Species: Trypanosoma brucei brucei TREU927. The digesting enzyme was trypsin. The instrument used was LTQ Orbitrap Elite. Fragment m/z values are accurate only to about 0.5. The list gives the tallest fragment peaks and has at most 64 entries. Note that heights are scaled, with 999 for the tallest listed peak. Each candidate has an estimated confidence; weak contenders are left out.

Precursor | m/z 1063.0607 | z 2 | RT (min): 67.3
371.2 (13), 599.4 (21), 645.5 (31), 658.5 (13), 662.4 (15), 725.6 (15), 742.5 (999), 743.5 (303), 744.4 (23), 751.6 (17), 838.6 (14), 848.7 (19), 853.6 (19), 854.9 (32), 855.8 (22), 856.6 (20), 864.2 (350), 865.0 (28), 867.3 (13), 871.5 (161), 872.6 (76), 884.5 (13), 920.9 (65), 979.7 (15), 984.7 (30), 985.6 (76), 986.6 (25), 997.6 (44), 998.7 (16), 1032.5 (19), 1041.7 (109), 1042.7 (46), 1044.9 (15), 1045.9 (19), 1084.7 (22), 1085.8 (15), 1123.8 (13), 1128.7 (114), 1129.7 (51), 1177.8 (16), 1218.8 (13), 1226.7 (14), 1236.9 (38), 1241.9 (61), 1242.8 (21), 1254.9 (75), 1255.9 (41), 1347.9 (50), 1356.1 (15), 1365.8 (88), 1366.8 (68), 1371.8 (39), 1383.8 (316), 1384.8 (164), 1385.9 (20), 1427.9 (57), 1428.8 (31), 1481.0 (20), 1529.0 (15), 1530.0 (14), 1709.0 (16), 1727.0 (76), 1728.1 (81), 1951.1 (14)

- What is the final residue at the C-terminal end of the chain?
  R (arginine).

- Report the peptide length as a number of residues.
  The peptide is 20 residues long.

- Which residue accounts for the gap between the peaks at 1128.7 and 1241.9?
  The step is 113.2; leucine or isoleucine (L/I) has residue mass 113.1 and matches it.

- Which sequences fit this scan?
    GDLLPTTGELSGLEPPPLYR, 99%

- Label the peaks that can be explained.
  645.5: y5
742.5: y6
743.5: y6 13C
864.2: y16^2+
871.5: y7
872.6: y7 13C
884.5: b9
920.9: y17^2+
984.7: y8
997.6: b10
998.7: b10 13C
1041.7: y9
1042.7: y9 13C
1084.7: b11
1085.8: b11 13C
1128.7: y10
1129.7: y10 13C
1236.9: b13-H2O
1241.9: y11
1242.8: y11 13C
1254.9: b13
1255.9: b13 13C
1365.8: b14-H2O
1383.8: b14
1384.8: b14 13C
1427.9: y13
1428.8: y13 13C
1481.0: b15
1709.0: y16-H2O
1727.0: y16
1728.1: y16 13C
1951.1: b19

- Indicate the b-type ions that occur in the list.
  b9, b10, b11, b13, b14, b15 and b19.

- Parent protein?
  DNA photolyase, putative (Tb11.01.4170, Q382U6), residues 439 to 458.

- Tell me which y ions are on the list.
  y5, y6, y7, y8, y9, y10, y11, y13, y16 and y17.

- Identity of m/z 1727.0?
  The peak at m/z 1727.0 is y16: the last 16 residues (PTTGELSGLEPPPLYR), charge 1+.